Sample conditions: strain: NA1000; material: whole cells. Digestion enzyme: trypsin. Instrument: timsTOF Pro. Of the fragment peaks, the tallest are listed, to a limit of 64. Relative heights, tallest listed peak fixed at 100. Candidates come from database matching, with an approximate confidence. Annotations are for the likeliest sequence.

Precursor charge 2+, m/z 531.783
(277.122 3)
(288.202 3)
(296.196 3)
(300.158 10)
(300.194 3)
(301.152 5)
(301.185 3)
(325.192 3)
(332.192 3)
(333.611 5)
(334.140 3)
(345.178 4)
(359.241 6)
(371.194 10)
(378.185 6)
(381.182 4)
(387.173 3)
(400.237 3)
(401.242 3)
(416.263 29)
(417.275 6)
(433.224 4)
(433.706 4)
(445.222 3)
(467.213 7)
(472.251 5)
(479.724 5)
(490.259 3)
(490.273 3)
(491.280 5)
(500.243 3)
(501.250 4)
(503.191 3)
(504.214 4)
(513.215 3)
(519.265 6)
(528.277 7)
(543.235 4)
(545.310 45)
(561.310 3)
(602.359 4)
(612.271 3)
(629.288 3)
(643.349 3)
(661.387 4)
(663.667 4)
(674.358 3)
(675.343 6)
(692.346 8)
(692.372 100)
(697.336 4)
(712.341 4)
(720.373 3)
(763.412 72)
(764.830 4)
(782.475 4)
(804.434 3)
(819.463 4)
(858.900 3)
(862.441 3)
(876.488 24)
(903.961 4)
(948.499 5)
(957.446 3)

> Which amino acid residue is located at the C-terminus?
Arginine (R).

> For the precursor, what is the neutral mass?
1061.551 Da. Working: subtract the proton mass 1.00728 from the m/z, then multiply by 2.

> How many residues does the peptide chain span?
It contains 10 residues.

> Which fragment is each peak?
{"int. FE": 277.122, "y2": 288.202, "b3": 300.158, "int. FEG": 334.140, "y3": 359.241, "b4": 371.194, "y4": 416.263, "b5-H2O": 500.243, "y5-NH3": 528.277, "y5": 545.310, "b6-H2O": 629.288, "y6-H2O": 674.358, "y6-NH3": 675.343, "y6": 692.372, "y7": 763.412, "y8": 876.488}

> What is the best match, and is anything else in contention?
GELAFEGALR
Chance of being right: 99%

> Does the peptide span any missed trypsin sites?
It has none.

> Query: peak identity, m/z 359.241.
The peak at m/z 359.241 is y3: the last 3 residues (ALR), charge 1+.

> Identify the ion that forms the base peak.
The ion at m/z 692.372 is y6, corresponding to the last 6 residues (FEGALR), charge 1+.